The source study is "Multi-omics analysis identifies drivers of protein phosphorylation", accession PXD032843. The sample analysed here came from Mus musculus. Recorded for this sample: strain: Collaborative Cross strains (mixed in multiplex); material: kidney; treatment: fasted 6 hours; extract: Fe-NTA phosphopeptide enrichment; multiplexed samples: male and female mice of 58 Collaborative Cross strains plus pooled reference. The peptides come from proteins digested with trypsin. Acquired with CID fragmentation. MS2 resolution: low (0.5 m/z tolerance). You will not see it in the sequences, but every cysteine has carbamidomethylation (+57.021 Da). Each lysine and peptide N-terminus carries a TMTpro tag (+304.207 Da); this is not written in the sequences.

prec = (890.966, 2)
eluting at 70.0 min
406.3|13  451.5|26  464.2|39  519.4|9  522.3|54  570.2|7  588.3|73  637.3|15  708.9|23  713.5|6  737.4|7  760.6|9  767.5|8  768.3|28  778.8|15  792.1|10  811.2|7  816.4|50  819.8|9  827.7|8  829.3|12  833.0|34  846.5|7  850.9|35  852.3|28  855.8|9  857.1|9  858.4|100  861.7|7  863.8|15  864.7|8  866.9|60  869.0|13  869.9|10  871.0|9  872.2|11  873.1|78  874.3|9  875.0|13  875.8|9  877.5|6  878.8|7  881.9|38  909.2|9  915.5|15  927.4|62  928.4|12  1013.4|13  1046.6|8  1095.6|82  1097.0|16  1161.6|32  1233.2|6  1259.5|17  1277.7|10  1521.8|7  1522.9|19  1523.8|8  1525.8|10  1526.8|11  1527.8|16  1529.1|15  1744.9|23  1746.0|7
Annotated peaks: 406.3 b1; 451.5 y1; 519.4 b2; 522.3 y2; 588.3 b3-H3PO4; 637.3 y3; 768.3 y4; 816.4 b5-H3PO4; 881.9 precursor-H2O++; 915.5 b6-H3PO4; 1013.4 b6; 1046.6 b7-H3PO4; 1095.6 y7; 1161.6 b8-H3PO4; 1259.5 b8; 1277.7 y9-H3PO4
Top candidate: TIS(ph)PMVMDAK (confidence 0.99)
Mods: phosphorylation on S3
Molecular formula: C62[13C]14H132N13[15N]4O24PS2
Matched intensity: 36%
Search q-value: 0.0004
Species: Mus musculus
Measured neutral mass: 1779.917 Da
Order not shown by the fragments: P4-V6